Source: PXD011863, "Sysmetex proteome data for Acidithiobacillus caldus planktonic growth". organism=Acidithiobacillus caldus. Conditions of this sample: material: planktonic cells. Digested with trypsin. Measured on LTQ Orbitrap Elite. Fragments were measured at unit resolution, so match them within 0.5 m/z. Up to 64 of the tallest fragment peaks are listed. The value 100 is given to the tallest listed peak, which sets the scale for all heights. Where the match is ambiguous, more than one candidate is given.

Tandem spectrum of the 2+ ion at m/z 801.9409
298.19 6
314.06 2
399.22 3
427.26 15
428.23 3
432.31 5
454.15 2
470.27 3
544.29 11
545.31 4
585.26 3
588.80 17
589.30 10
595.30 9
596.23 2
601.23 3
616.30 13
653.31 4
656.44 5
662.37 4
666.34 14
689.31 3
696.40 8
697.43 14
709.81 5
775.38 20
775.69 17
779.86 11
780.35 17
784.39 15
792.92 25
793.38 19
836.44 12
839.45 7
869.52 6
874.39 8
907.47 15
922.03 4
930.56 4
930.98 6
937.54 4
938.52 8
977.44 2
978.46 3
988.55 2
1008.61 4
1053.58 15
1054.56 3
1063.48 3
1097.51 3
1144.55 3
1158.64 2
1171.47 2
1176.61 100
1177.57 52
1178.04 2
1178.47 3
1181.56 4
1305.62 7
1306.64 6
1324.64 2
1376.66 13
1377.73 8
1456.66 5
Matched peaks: 432.31 y4; 595.30 y5; 666.34 y6; 836.44 y8; 907.47 y9; 978.46 y10; 1176.61 y12; 588.80 y12^2; 1305.62 y13; 653.31 y13^2; 1376.66 y14; 298.19 b3; 427.26 b4; 696.40 b7; 937.54 b10; 1008.61 b11; 1456.66 b15; 1158.64 y12-18; 399.22 a4; 792.92 parent-18^2; 428.23 b4+i; 596.23 y5+i; 1177.57 y12+i; 1306.64 y13+i; 1377.73 y14+i
What it could be:
1. LLAEPTAAAVAYGLDK | 0.99
Molecular formula: C73H119N17O23
Share of listed intensity explained: 56%
Source protein: Chaperone protein HscA homolog (hscA, A0A1E7YJM3)
Protein positions: 182-197
Order taken from the database: P5-T6, A9-V10, G13-D15